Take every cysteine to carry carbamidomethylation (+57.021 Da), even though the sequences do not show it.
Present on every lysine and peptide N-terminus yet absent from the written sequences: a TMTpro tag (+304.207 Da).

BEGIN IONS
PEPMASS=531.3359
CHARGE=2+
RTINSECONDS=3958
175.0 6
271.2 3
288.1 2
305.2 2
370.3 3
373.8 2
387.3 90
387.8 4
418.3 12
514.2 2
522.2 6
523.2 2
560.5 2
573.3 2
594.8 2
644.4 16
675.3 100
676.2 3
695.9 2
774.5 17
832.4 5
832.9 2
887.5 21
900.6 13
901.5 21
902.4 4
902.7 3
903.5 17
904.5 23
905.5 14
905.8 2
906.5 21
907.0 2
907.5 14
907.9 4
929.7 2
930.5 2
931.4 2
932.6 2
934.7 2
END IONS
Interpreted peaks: 175.0 is y1, 271.2 is y2-17, 288.1 is y2, 370.3 is y3-17, 387.3 is y3, 418.3 is b1, 522.2 is parent-18(2+), 573.3 is y5, 644.4 is y6, 675.3 is b4, 676.2 is b4 13C, 774.5 is b5, 887.5 is b6
Peptide matches:
1) IAADVLR - 0.99
Matched intensity: 62%
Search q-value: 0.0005
Measured neutral mass: 1060.657 Da
Order not fixed by the main ion series: A3-D4

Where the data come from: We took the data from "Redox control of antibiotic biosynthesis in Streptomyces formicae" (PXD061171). Sample from Streptomyces formicae. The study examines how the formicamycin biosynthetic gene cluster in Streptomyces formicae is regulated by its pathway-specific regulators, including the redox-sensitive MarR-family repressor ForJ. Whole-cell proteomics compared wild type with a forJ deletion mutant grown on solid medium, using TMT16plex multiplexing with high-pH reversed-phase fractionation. Sample conditions: material: whole-cell biomass; medium: SFM agar; time: 5 days growth. The enzyme used for digestion was trypsin. Mass spectrometer: Orbitrap Eclipse. Fragmentation method: CID. Fragment masses are of low resolution, good to about 0.5 m/z.